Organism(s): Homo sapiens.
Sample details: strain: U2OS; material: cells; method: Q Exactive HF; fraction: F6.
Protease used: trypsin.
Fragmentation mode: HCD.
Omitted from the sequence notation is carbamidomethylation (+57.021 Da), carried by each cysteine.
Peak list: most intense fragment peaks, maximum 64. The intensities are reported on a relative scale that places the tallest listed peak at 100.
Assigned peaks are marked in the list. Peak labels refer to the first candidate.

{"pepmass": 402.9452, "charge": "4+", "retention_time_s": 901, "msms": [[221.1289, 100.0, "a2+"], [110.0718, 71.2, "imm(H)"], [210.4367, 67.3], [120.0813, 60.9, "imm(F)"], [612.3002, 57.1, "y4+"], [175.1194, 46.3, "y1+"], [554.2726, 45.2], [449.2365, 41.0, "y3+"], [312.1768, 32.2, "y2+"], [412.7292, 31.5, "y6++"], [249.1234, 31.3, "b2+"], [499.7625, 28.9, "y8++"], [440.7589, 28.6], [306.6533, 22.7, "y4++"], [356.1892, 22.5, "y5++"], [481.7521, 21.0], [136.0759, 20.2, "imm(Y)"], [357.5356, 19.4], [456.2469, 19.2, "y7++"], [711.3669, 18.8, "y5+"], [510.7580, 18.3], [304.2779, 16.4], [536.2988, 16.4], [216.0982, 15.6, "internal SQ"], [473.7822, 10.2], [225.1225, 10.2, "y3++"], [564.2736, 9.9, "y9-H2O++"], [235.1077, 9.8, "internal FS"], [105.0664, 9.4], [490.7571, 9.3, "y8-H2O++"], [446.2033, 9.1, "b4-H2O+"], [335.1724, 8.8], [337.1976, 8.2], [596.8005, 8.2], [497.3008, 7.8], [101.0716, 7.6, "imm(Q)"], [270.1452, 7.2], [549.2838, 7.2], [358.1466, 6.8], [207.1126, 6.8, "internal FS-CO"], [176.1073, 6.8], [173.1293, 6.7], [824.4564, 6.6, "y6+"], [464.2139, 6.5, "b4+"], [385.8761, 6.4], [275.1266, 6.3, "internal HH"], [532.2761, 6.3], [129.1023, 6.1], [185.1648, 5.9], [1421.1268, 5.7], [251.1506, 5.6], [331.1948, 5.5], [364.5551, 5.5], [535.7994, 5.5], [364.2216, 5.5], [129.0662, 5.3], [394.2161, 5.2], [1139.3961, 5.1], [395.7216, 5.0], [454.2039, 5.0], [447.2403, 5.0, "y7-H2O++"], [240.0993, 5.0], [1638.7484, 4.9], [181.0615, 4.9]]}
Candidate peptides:
* TFSQM[Oxidation]SSLVYHHR	secure
Modifications: oxidation on M5
Molecular formula: C70H105N21O21S
Calculated monoisotopic mass: 1607.7515 Da
Backbone bonds with an ion: 10 of 12
Order not shown by the fragments: T1-F2, S3-Q4